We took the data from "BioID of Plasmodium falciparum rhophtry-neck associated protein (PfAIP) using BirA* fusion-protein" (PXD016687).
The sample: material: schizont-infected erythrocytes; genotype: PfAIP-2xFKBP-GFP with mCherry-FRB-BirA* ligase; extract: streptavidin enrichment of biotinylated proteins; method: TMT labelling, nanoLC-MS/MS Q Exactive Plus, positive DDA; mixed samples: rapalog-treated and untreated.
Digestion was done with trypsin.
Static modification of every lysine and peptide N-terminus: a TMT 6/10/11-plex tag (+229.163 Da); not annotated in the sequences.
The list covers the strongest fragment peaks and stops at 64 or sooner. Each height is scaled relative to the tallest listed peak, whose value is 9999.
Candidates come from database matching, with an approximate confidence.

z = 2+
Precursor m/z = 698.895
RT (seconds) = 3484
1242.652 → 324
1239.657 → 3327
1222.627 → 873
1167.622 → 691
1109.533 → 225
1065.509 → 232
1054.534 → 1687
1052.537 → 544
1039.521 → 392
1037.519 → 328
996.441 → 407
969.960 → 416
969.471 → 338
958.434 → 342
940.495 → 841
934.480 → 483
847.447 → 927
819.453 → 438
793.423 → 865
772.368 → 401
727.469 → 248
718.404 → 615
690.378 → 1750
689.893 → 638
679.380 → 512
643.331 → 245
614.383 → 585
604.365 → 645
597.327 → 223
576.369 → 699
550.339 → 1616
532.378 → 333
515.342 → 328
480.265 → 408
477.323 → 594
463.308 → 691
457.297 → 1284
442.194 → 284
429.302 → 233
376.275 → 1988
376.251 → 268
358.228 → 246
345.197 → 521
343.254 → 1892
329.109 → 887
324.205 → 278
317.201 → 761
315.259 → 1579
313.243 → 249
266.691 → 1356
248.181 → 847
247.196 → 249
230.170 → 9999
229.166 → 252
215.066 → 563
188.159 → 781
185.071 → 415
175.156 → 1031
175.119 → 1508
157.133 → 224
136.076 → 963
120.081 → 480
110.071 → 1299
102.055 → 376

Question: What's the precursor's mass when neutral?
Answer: 1395.775 Da, i.e. (m/z − 1.00728) × 2.

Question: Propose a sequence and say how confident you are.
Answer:
1) LNFNESSK	confident

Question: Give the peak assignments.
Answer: 102.055 is E immonium, 120.081 is F immonium, 230.170 is cleaved tag, 315.259 is a1, 343.254 is b1, 376.275 is y1, 429.302 is a2, 457.297 is b2, 463.308 is y2, 550.339 is y3, 576.369 is a3, 604.365 is b3, 679.380 is y4, 689.893 is prec-H2O²⁺, 690.378 is prec-NH3²⁺, 718.404 is b4, 793.423 is y5, 819.453 is a5, 847.447 is b5, 934.480 is b6, 940.495 is y6, 1054.534 is y7

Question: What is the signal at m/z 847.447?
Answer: m/z 847.447 = b5; the first 5 residues (LNFNE), charge 1+.

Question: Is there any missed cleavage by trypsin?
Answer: The peptide contains none.

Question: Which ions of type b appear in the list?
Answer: b1, b2, b3, b4, b5 and b6.